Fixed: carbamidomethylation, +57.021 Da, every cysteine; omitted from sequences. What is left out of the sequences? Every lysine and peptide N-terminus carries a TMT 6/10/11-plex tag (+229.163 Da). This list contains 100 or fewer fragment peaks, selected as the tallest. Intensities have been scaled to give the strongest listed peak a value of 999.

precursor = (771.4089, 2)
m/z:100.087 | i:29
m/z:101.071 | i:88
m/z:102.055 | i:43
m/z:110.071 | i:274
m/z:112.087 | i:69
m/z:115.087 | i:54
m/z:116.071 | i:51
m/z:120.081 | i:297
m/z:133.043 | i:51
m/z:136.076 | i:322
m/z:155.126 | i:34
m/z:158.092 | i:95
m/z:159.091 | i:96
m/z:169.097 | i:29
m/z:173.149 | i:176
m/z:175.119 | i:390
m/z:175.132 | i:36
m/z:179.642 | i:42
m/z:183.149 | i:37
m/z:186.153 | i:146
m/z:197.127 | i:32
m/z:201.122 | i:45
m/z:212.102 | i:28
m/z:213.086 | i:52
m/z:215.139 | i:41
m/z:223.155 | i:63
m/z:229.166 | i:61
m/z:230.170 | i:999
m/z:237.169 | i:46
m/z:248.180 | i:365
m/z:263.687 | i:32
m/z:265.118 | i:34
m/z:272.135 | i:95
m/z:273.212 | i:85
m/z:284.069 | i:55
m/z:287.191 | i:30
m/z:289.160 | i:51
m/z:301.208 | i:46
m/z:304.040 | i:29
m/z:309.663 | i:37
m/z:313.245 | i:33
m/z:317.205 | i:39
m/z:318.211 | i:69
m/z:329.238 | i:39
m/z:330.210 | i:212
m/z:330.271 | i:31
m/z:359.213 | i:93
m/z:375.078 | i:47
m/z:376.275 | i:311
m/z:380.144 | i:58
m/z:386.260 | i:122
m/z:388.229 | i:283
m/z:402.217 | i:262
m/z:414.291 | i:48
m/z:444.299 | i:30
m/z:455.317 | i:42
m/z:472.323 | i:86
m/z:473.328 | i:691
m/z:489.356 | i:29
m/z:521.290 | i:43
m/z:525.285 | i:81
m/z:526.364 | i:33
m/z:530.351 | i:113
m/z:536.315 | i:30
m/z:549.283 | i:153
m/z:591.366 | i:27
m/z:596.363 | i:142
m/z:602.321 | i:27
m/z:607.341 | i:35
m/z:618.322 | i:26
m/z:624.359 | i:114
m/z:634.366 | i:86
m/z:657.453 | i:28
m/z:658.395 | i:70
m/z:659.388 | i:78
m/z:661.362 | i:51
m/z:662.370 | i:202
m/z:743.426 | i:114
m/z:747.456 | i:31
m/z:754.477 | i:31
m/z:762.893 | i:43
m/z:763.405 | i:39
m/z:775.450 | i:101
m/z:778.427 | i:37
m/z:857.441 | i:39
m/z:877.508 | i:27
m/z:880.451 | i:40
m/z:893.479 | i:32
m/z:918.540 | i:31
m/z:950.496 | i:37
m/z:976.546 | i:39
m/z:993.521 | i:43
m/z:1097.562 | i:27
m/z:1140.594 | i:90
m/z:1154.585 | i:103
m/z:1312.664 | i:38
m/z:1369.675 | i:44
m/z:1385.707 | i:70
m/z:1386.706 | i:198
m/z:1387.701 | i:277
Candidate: GDFIITYDVNR
Conf.: very high
Other candidates: none
PTMs: only the fixed ones | Bond coverage: 8 of 10 | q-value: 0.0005 | Source protein: Inter-alpha-trypsin inhibitor heavy chain H3 (ITIH3, P56652) | Protein positions: 246-256 | Organism: Bos taurus | Precursor neutral mass: 1540.803 Da
Identified fragments:
  112.087 imm(R-NH3)
  120.081 imm(F)
  136.076 imm(Y)
  158.092 y1-NH3
  175.119 y1
  230.170 intact tag
  272.135 y2-NH3
  287.191 b1
  289.160 y2
  380.144 TYD internal
  388.229 y3
  402.217 b2
  521.290 a3
  549.283 b3
  662.370 b4
  747.456 a5
  762.893 prec-NH3++
  775.450 b5
  880.451 y7
  993.521 y8
  1140.594 y9
  1154.585 b8

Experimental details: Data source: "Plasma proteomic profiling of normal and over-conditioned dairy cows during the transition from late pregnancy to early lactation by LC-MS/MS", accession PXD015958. In terms of species, the sample is from Bos taurus. Sample conditions: strain: Holstein; material: blood plasma. For digestion, trypsin was used. For these measurements the instrument was Q Exactive Plus.